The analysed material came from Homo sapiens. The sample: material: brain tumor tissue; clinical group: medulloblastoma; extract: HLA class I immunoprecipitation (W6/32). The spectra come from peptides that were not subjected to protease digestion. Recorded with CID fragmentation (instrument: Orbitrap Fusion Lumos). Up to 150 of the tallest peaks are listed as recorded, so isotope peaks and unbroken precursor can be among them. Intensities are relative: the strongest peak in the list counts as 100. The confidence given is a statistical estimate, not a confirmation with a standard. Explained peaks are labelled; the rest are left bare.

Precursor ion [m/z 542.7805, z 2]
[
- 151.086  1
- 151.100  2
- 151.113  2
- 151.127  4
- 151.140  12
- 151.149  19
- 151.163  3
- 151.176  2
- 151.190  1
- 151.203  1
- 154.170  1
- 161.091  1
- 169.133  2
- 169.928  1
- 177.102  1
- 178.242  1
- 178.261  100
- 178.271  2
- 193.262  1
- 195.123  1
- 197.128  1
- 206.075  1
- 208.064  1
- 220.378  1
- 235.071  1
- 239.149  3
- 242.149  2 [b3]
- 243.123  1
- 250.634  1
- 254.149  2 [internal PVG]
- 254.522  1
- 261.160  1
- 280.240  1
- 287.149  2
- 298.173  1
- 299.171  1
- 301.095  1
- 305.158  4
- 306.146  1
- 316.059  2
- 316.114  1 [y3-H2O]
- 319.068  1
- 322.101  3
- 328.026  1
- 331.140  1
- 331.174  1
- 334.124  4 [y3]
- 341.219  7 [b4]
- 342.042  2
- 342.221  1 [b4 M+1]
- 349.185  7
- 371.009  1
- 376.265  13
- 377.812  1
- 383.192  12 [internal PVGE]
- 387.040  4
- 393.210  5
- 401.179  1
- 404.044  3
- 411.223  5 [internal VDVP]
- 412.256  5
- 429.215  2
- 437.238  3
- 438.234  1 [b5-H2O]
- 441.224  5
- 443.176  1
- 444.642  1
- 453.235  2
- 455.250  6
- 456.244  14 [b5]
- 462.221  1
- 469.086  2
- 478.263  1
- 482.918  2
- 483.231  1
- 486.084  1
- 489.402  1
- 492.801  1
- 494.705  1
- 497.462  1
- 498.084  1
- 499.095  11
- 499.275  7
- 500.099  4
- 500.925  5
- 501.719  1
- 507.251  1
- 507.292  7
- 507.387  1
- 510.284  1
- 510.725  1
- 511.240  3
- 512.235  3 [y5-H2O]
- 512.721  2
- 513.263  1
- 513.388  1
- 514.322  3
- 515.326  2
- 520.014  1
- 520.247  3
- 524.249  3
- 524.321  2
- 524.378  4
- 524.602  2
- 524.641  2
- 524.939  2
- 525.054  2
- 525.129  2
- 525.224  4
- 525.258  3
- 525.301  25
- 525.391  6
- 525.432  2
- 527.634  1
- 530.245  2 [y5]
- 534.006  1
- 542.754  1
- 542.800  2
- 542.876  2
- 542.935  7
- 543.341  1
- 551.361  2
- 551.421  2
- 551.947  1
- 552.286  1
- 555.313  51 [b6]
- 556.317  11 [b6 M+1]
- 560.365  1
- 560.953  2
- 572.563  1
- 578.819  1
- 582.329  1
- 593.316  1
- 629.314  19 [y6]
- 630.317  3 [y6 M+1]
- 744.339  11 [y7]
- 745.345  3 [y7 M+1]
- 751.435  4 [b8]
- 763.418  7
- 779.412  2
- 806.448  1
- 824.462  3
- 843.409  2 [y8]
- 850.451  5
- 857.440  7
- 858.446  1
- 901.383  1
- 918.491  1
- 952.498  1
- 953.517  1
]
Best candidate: GAIVDVPVGEE (secure)
Chemical formula: C47H77N11O18; Calculated mass: 1083.5448 Da; Share of listed intensity explained: 26%; Cleavages seen: 5 of 10; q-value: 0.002; Species: Homo sapiens; Order not fixed by the main ion series: G1-I3, P7-V8, G9-E11